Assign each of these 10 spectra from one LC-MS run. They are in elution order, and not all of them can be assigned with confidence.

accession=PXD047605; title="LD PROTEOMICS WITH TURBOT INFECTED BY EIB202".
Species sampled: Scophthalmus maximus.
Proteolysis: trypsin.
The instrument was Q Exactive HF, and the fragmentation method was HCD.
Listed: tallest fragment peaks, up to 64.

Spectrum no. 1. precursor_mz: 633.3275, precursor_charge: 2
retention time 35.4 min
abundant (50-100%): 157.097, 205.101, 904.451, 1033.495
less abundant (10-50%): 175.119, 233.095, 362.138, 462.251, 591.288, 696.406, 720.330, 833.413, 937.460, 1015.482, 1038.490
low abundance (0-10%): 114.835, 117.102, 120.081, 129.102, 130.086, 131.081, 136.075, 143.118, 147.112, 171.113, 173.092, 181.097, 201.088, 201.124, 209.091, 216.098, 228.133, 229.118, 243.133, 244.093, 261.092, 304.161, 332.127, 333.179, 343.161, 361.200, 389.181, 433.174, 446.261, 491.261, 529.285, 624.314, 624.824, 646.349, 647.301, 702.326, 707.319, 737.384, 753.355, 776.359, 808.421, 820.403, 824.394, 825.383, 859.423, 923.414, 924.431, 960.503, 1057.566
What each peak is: y9 = 937.460; y4 = 462.251; y1 = 147.112; y1-18 = 129.102; b3 = 216.098; y8 = 808.421; y7 = 737.384; immonium F = 120.081; a2 = 131.081; precursor-18^2 = 624.314; y1-17 = 130.086
Leading candidate: SAGIEAGAFSDLK
Certainty: tentative
Likely also present: VQDVAFDSAWK, 2+, precursor 633.31. Ions: b2 = 228.133; b3 = 343.161; y4 = 491.261; y6 = 753.355; y7 = 824.394; y9 = 1038.490

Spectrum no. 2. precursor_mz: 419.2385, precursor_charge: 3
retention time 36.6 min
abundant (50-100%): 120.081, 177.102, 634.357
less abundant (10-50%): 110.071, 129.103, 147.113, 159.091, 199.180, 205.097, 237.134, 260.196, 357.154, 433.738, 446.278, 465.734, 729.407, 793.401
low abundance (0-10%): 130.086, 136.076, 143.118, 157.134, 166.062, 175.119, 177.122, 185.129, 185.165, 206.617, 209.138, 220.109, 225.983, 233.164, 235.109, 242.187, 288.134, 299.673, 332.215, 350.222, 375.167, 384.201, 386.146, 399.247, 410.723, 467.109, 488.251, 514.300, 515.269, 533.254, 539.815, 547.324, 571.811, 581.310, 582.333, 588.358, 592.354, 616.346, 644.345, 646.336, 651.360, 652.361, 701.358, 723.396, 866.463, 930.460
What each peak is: immonium F = 120.081; y7^2 = 465.734; y6 = 793.401; immonium H = 110.071; y6-64 = 729.407; a2 = 199.180; y7-64^2 = 433.738; y8^2 = 515.269; y5 = 646.336; y9^2 = 571.811; int(LVH) = 350.222; int(VHF) = 384.201; y9-64^2 = 539.815; y5-64 = 582.333; y4 = 533.254; y7 = 930.460; y7-64 = 866.463; b5-18 = 592.354
Leading candidate: LLVHFLM[Oxidation]NRP
Certainty: fairly confident
Mass error: +2.4 ppm; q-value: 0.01; Stretches of unproven order: M7-P10

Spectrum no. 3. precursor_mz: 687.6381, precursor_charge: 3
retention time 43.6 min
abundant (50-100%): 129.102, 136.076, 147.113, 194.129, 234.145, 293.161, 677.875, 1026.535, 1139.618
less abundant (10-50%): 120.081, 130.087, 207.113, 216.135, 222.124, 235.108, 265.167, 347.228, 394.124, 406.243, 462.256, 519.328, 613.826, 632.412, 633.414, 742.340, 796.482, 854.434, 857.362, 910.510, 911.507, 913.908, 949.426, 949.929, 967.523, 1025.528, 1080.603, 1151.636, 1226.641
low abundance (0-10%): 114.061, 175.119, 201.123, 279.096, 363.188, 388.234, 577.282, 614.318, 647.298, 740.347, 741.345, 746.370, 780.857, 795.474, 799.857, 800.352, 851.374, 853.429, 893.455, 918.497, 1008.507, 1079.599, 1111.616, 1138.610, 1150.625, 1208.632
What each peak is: immonium Y = 136.076; y1 = 147.113; y1-18 = 129.102; y15^2 = 913.908; a2 = 207.113; y1-17 = 130.087; immonium F = 120.081; y14^2 = 857.362; y16^2 iso1 = 949.929; b2 = 235.108; y16^2 = 949.426; y12^2 = 742.340; y13^2 iso1 = 800.352; y13^2 = 799.857; y3 = 363.188; y7 = 851.374
Leading candidate: YALDDAEERFPEFDTDK
Certainty: confident
Mass error: -4.2 ppm; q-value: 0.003; Stretches of unproven order: A6-F10, P11-D14, T15-D16

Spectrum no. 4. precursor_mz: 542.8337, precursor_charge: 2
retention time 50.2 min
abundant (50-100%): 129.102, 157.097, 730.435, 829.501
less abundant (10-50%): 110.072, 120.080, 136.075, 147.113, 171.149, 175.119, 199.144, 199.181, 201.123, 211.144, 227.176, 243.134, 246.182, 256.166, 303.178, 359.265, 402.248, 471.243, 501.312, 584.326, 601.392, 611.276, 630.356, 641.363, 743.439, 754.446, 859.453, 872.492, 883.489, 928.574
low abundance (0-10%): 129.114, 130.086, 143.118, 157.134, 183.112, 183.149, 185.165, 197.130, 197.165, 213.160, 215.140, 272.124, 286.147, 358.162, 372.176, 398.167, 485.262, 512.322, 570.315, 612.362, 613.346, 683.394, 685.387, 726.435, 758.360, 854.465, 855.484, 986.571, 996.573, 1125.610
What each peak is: none made
Leading candidate: not identified
Seems to contain ions of: IRLEEIEIEVVQR, 3+, precursor 542.65. Ions: y1 = 175.119; y2 = 303.178; y3 = 402.248; y4 = 501.312; b4 = 512.322; y5 = 630.356; b5 = 641.363; y6 = 743.439; b6 = 754.446; b7 = 883.489; b8 = 996.573; b9 = 1125.610

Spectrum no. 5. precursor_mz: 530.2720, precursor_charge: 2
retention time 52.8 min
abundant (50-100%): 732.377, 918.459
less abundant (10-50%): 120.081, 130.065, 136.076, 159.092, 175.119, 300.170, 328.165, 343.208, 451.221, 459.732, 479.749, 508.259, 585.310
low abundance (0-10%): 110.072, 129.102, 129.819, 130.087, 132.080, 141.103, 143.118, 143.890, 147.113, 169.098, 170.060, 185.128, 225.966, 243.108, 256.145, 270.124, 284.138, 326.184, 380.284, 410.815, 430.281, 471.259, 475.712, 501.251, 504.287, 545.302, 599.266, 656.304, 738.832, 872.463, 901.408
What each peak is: none made
Leading candidate: no peptide assigned

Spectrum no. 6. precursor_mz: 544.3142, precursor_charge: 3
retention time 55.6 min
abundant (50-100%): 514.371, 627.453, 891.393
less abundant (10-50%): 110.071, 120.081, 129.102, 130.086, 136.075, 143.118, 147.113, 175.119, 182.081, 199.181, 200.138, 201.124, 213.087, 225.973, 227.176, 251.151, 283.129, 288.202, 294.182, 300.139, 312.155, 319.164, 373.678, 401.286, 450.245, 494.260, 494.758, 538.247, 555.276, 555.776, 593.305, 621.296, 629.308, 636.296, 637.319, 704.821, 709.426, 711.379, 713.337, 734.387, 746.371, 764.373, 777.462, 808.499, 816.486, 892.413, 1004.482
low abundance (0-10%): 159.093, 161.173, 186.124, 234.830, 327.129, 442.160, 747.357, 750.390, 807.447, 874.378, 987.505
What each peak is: y5 = 627.453; y4 = 514.371; b9 = 891.393; b5 = 450.245; y3 = 401.286; b10 = 1004.482; y1 = 175.119; immonium H = 110.071; y2 = 288.202; b2 = 251.151; int(PND) = 327.129
Leading candidate: LHAGAPNDDIIILLR
Certainty: confident
Mass error: +0.3 ppm; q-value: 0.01; Stretches of unproven order: L1-H2, A3-A5, P6-D9

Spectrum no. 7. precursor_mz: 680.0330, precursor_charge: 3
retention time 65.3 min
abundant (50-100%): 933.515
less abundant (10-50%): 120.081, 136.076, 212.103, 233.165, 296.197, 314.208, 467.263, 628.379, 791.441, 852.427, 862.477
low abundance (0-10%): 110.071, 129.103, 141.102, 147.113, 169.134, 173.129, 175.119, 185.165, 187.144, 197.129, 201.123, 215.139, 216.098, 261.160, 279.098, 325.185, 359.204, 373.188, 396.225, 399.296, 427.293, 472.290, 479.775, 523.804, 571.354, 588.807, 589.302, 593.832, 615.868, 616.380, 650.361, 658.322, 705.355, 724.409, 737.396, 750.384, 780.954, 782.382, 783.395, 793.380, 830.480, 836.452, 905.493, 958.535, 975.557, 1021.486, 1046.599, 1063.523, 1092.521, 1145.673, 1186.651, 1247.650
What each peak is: none made
Leading candidate: none found
Seems to contain ions of: LTVLPVSFSQLR, 2+, precursor 680.40. Ions: y1 = 175.119; b2 = 215.139; b3 = 314.208; b4 = 427.293; y5 = 650.361; y6 = 737.396; y8 = 933.515; y9 = 1046.599; y10 = 1145.673

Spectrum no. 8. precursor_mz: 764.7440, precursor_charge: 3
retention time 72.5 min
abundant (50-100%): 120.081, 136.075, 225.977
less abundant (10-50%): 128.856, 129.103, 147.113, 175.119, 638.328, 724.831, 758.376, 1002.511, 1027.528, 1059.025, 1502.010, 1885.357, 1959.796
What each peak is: none made
Leading candidate: no reliable match

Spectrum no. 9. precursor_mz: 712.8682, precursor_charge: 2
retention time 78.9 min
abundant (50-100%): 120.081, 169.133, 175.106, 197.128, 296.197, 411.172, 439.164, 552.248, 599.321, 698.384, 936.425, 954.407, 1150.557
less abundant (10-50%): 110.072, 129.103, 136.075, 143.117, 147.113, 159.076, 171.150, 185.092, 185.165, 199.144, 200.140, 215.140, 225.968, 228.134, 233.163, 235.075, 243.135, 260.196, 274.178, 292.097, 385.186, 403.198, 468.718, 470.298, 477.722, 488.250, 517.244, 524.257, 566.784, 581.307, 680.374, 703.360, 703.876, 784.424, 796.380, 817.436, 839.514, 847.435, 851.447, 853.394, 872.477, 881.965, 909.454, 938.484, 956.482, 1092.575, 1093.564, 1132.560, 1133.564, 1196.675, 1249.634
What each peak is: none made
Leading candidate: unknown

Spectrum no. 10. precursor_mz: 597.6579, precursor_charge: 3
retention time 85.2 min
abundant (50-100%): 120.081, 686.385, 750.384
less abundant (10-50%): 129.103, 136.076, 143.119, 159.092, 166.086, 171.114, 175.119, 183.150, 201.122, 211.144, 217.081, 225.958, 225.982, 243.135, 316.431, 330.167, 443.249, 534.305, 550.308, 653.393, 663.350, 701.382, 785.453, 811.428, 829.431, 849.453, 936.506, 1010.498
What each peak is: y6 = 750.384; y6-64 = 686.385; y1 = 175.119; b8 = 829.431; y4 = 534.305; y7 = 849.453; b4 = 443.249; b2 = 201.122; b8-18 = 811.428; b3 = 330.167; y7-64 = 785.453; y5 = 663.350
Leading candidate: ISEISIEGLVSEVLM[Oxidation]R
Certainty: confident
Mass error: +1.3 ppm; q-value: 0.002; Stretches of unproven order: I1-S2, S5-G8, V13-M15